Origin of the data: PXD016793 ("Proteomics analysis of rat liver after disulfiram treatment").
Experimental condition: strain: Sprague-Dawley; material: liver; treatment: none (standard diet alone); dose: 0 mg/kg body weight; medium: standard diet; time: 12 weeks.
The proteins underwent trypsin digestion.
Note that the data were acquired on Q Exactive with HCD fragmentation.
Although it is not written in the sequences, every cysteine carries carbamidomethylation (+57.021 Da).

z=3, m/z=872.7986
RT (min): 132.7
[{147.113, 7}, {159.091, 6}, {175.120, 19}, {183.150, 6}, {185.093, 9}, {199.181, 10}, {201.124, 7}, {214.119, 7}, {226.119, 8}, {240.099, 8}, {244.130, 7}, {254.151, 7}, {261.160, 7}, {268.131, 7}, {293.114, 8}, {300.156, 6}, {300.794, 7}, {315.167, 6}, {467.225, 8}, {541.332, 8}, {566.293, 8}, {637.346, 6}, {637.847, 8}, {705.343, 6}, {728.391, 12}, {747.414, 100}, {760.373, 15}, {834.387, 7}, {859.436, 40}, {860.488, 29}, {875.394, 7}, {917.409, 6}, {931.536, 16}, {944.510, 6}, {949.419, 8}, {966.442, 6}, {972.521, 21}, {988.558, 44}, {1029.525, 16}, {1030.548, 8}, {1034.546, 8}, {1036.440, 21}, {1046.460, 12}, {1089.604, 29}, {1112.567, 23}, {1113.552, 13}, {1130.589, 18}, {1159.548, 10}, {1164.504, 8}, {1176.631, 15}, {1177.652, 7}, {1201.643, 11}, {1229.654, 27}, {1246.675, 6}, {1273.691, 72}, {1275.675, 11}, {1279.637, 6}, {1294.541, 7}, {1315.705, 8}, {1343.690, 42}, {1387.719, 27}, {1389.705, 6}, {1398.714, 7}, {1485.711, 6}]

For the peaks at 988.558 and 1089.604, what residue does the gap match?
Gap of 101.046 observed, consistent with residue mass 101.048 for threonine (T).

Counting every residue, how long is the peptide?
24 residues long.

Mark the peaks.
ion	m/z
y1	175.120
y6	747.414
y7	860.488
y8	931.536
y9	988.558
y10	1089.604
y11	1176.631
y12	1273.691
y12 2+	637.346
y13	1387.719
b6	728.391
b7	859.436
b8	972.521
b9	1029.525
b10	1130.589
b11	1229.654
b12	1343.690
b10-H2O	1112.567
b10-NH3	1113.552
a12	1315.705
int(PS)	185.093
int(SL)	201.124
int(VN)	214.119
int(TVN)	315.167
y12 2+ M+1	637.847

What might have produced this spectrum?
IREESLMLGTVNPSTGALPFQSLR 0.99

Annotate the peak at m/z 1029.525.
mz=1029.525; ion=b9; description=the first 9 residues (IREESLMLG), charge 1+

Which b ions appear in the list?
b6, b7, b8, b9, b10, b11 and b12.

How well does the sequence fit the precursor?
Calculation gives m/z 872.7987, hence an error of -0.1 ppm.